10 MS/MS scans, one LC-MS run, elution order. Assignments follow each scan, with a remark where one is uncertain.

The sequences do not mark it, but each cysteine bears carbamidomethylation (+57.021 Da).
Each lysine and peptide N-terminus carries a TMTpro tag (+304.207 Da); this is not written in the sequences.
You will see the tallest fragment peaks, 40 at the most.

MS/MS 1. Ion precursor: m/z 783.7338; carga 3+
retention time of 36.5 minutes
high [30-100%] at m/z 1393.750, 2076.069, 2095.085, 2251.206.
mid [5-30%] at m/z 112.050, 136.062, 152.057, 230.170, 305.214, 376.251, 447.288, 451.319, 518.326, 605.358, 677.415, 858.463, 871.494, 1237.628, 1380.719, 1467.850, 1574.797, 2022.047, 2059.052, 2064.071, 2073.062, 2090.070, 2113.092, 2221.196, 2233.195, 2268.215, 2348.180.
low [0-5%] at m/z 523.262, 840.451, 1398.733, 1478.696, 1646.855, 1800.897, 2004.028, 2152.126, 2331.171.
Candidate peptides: {"AAASPSS(ph)PRGPDGHPEK": 0.90, "AAASPS(ph)SPRGPDGHPEK": 0.10}
PTMs: phosphorylation on S7 | Monoisotopic mass: 2348.1771 Da | Bond coverage: 8 of 16
Annotated peaks (best match):
mz,ion
1393.750,y10
677.415,y3
858.463,b7-H3PO4
871.494,y5
1380.719,b12-H3PO4
605.358,b4
451.319,y1
376.251,b1
1574.797,b14-H3PO4
518.326,b3
305.214,tag ion
447.288,b2
523.262,int(PRGPD)
1646.855,y13-H3PO4
1800.897,b16-H3PO4
1478.696,b12

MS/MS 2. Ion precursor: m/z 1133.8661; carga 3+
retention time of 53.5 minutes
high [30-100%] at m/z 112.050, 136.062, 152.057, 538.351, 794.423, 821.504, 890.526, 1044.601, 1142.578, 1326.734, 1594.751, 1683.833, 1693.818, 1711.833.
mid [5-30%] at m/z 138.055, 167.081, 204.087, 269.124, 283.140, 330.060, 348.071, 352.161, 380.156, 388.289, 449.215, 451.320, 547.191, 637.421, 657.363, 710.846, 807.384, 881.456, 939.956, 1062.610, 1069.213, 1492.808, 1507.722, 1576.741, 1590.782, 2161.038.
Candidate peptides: {"GSHAHSGPTSAGSSSVPS(ph)PGQPGS(ph)PSVSK": 0.75}
Annotated peaks:
mz,ion
821.504,y5
1044.601,y8-H3PO4
1594.751,b15-H2O
1142.578,y8
1711.833,b16
1693.818,b16-H2O
890.526,y6-H3PO4
538.351,y2
1683.833,a16
1326.734,y11-H3PO4
794.423,b5
547.191,int(PS(ph)PGQ)
1590.782,y13-H3PO4
657.363,b4
451.320,y1
1507.722,b14-H2O
881.456,b6
283.140,int(PGQ)
710.846,b13-H2O^2+
637.421,y3

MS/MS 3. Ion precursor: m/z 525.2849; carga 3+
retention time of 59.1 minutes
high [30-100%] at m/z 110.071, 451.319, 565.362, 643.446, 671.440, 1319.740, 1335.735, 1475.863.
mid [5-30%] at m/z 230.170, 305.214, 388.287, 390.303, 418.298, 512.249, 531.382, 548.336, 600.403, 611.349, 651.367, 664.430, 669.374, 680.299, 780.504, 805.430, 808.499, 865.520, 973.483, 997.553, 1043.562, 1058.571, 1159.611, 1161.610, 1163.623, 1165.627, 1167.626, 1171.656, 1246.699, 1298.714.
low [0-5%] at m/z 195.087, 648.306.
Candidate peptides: {"IIS(ph)AHGCK": 0.99}
PTMs: phosphorylation on S3 | Monoisotopic mass: 1572.8344 Da | Bond coverage: 5 of 7 | Taxon: Rattus norvegicus
Annotated peaks:
mz,ion
110.071,imm(H)
671.440,b4-H3PO4
451.319,y1
805.430,y4
418.298,b1
611.349,y2
808.499,b5-H3PO4
1058.571,y7-H3PO4
305.214,tag ion
600.403,b3-H3PO4
865.520,b6-H3PO4
390.303,a1
531.382,b2
195.087,int(HG)

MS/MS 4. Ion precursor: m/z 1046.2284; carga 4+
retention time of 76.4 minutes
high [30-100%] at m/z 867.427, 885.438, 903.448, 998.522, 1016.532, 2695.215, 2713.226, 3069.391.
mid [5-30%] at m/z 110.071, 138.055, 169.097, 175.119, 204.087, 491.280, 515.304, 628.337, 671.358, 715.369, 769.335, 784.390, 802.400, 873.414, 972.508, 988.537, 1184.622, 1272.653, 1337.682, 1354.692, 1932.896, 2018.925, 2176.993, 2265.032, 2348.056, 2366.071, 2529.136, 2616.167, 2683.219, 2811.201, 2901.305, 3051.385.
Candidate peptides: {"GEHSSTLPASTPSYTSGTSPTSLSSLEEDSDSS(ph)PSRR": 0.65, "GEHSSTLPASTPSYTSGTSPTSLSSLEEDSDS(ph)SPSRR": 0.20}
Taxon: Rattus norvegicus
Annotated peaks (best match):
mz,ion
885.438,b6-H2O
1016.532,b7
903.448,b6
998.522,b7-H2O
715.369,b4
628.337,b3
988.537,a7
784.390,b5-H2O
515.304,y4
1184.622,b9
802.400,b5
671.358,y6-H3PO4
175.119,y1
1354.692,b11-H2O
2176.993,y21-H3PO4
491.280,b2
169.097,int(PA)
769.335,y6
2018.925,y19-H3PO4
110.071,imm(H)
873.414,y8-H3PO4

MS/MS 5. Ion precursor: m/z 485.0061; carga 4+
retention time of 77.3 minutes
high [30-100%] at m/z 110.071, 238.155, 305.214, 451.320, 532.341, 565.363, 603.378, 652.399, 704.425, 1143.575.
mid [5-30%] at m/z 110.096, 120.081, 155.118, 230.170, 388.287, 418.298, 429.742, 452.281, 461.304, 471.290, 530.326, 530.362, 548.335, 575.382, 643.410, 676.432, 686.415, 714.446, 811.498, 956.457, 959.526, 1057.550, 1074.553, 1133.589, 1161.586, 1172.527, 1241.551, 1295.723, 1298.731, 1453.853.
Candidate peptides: {"FLSHS(ph)TDSLNK": 0.85, "FLS(ph)HSTDSLNK": 0.10}
PTMs: phosphorylation on S5 | Monoisotopic mass: 1935.9952 Da | Bond coverage: 6 of 10 | Taxon: Rattus norvegicus
Annotated peaks (best match):
mz,ion
451.320,y1
565.363,b2
110.071,imm(H)
305.214,tag ion
652.399,b3
1161.586,b8-H3PO4
1074.553,b7-H3PO4
1241.551,b8-H2O
1172.527,b7
429.742,b5-H3PO4^2+
548.335,y2-NH3
959.526,b6-H3PO4
120.081,imm(F)
452.281,b1
956.457,b5

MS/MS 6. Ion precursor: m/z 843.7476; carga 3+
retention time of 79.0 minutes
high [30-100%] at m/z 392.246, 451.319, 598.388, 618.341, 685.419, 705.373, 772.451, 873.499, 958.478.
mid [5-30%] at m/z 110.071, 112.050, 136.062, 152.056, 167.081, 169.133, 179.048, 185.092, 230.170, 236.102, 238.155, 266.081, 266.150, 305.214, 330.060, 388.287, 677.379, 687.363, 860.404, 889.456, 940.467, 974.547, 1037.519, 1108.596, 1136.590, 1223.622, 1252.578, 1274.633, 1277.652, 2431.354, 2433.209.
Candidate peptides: {"SPESPSS(ph)PVSSETTSSFK": 0.98}
PTMs: phosphorylation on S7 | Monoisotopic mass: 2528.2180 Da | Bond coverage: 11 of 17 | Taxon: Rattus norvegicus
Annotated peaks:
mz,ion
705.373,b4
451.319,y1
772.451,y4
958.478,b7-H3PO4
598.388,y2
685.419,y3
618.341,b3
392.246,b1
873.499,y5
974.547,y6
687.363,b4-H2O
1277.652,y9
185.092,int(SP)
305.214,tag ion
889.456,b6
1252.578,b9
167.081,int(SP-H2O)
677.379,a4

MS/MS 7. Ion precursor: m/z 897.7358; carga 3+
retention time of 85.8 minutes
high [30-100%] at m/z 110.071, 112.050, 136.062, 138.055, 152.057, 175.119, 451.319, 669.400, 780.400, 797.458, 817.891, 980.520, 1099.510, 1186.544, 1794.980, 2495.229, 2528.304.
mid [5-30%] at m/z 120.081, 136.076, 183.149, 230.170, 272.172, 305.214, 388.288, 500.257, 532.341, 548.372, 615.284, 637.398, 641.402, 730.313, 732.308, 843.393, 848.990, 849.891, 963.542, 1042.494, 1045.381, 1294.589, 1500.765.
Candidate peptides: {"NLHQS(ph)NFS(ph)LSGAQIDDNNPR": 0.98}
PTMs: phosphorylation on S5 and phosphorylation on S8 | Monoisotopic mass: 2690.1812 Da | Bond coverage: 12 of 19 | Taxon: Rattus norvegicus
Annotated peaks:
mz,ion
110.071,imm(H)
797.458,b4
175.119,y1
1186.544,y11
980.520,b6-H3PO4
669.400,b3
1099.510,y10
500.257,y4
1294.589,b8-H3PO4
305.214,tag ion
843.393,y7
532.341,b2
730.313,y6
120.081,imm(F)
641.402,a3
272.172,y2
1042.494,y9
615.284,y5

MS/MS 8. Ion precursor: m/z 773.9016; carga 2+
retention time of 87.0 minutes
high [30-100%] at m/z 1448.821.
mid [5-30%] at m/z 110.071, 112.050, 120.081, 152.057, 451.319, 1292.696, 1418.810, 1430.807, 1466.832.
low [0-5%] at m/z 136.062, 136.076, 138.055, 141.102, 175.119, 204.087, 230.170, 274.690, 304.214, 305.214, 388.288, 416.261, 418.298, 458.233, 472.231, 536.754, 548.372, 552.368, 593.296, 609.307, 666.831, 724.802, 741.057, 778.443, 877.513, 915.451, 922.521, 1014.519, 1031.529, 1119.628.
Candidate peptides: {"LTMQVSS(ph)LQR": 0.50, "LTMQVS(ph)SLQR": 0.40}
Taxon: Rattus norvegicus
Annotated peaks (best match):
mz,ion
418.298,b1
175.119,y1
305.214,tag ion
1031.529,y9-H3PO4
416.261,y3
877.513,b5
778.443,b4

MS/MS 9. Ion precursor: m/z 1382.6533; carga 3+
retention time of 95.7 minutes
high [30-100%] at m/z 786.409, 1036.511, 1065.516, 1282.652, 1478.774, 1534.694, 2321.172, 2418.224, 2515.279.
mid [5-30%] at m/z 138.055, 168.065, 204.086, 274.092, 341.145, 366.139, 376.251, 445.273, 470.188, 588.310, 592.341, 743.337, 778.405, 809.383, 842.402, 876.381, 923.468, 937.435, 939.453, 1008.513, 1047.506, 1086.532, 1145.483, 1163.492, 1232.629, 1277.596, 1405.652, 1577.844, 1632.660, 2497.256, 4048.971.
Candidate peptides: {"AS(ph)FGEGTEPDQEPPPPYQEQVPVPVYHPTPSQTR": 0.90}
PTMs: phosphorylation on S2 | Monoisotopic mass: 4144.9380 Da | Bond coverage: 11 of 33
Annotated peaks:
mz,ion
1478.774,y13
786.409,y7
1282.652,y11
1065.516,b8-H3PO4
1534.694,b12-H3PO4
923.468,y8
1163.492,b8
588.310,y5
470.188,int(EPDQ)
1086.532,y9
778.405,b5-H3PO4
1277.596,b10-H3PO4
1145.483,b8-H2O
1632.660,b12
743.337,int(PPYQEQ)
341.145,int(PDQ)
2497.256,y22-NH3
376.251,b1
876.381,b5
445.273,b2-H3PO4
592.341,b3-H3PO4
1405.652,b11-H3PO4
1577.844,y14

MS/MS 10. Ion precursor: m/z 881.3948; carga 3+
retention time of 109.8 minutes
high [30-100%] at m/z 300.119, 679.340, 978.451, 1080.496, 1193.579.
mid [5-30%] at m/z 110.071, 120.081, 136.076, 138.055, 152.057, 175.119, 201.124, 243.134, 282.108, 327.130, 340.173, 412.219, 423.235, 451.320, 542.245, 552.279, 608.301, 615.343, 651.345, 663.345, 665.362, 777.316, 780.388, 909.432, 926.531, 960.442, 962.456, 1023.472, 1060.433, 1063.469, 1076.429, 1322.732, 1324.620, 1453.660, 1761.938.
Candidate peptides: {"SM(ox)S(ph)APSDLEMIGNEDLEFTR": 0.65, "S(ph)M(ox)SAPSDLEMIGNEDLEFTR": 0.35}
Taxon: Rattus norvegicus
Annotated peaks (best match):
mz,ion
1080.496,y9
679.340,b4-H3PO4
300.119,int(PSD)
1193.579,y10
978.451,b7-H3PO4
665.362,y5
120.081,imm(F)
1023.472,y8
780.388,y6
542.245,int(PSDLE)
1076.429,b7
423.235,y3
777.316,b4
175.119,y1
282.108,int(PSD-H2O)
1324.620,y11
1063.469,y9-NH3
608.301,b3-H3PO4
1453.660,y12
960.442,y17-NH3^2+
909.432,y7
552.279,y4
243.134,int(LE)

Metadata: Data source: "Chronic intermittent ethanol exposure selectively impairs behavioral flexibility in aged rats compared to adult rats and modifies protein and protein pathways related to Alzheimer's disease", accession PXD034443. Origin (species): Rattus norvegicus. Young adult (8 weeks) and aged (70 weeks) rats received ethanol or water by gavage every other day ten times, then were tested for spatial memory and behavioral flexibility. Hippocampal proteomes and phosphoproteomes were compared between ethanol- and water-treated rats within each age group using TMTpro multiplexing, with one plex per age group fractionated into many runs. Sample details: material: hippocampus; time: young adult (8 weeks old at start); extract: phosphopeptide enrichment; tmt mix: ethanol gavage and water gavage rats; fraction: 10. The peptides result from digestion with trypsin. Measurements were performed with Q Exactive HF as the instrument.